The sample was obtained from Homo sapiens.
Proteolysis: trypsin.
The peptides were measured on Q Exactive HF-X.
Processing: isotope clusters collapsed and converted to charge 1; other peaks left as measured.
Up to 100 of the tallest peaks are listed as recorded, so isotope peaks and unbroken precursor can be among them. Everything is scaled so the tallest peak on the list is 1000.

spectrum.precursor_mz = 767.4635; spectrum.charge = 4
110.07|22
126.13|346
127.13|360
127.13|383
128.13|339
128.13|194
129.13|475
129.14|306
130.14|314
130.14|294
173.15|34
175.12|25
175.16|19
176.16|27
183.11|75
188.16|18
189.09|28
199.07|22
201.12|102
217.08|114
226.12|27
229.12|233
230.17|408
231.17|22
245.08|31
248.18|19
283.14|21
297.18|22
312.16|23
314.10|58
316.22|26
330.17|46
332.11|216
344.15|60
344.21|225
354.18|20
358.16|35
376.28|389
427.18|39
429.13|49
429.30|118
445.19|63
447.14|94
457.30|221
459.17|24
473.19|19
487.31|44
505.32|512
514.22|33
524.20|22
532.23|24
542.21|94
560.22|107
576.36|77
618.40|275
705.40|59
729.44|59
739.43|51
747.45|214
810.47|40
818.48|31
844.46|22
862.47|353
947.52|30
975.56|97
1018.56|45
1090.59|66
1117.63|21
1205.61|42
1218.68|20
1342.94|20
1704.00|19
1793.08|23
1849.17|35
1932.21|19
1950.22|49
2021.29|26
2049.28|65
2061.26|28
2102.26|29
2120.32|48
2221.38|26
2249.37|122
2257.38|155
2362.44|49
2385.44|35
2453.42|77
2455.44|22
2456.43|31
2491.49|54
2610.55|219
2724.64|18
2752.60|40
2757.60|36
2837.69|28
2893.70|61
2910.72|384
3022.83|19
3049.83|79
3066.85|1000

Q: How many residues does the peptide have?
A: Its length is 20 residues.

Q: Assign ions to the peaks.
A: y1 (376.28) | y2 (505.32) | y3 (576.36) | y4 (705.40) | y5 (818.48) | y6 (947.52) | y7 (1018.56) | y8 (1117.63) | y9 (1218.68) | y11 (1704.00) | y12 (2061.26) | y14 (2257.38) | y16 (2385.44) | y18 (2610.55) | b1 (344.21) | b2 (457.30) | b5 (739.43) | b6 (810.47) | b11 (1849.17) | b12 (1950.22) | b13 (2049.28) | b14 (2120.32) | b15 (2249.37) | b16 (2362.44) | b17 (2491.49) | y2-18 (487.31) | b12-18 (1932.21) | a1 (316.22) | a2 (429.30) | a13 (2021.29) | a15 (2221.38) | p (3066.85) | int GAP (226.12) | int PQG (283.14) | int PQGA (354.18) | cleaved tag (230.17) | tag reporter (126.13) | tag reporter (127.13) | tag reporter (127.13) | tag reporter (128.13) | tag reporter (128.13) | tag reporter (129.13) | tag reporter (129.14) | tag reporter (130.14) | tag reporter (130.14) | cleaved tag isotope (231.17)

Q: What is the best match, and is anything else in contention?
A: (+229.16)-NIPQGAPVK(+229.16)QK(+229.16)TVAELEAEK(+229.16) (firm)

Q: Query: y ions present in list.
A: y1, y2, y3, y4, y5, y6, y7, y8, y9, y11, y12, y14, y16 and y18.

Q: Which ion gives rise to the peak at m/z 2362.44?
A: The signal at m/z 2362.44 corresponds to b16, namely the first 16 residues (NIPQGAPVKQKTVAEL), charge 1+.

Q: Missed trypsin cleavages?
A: 2 found, after K9 and K11.

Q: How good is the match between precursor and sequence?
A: The theoretical m/z is 767.4638, which gives an error of -0.4 ppm.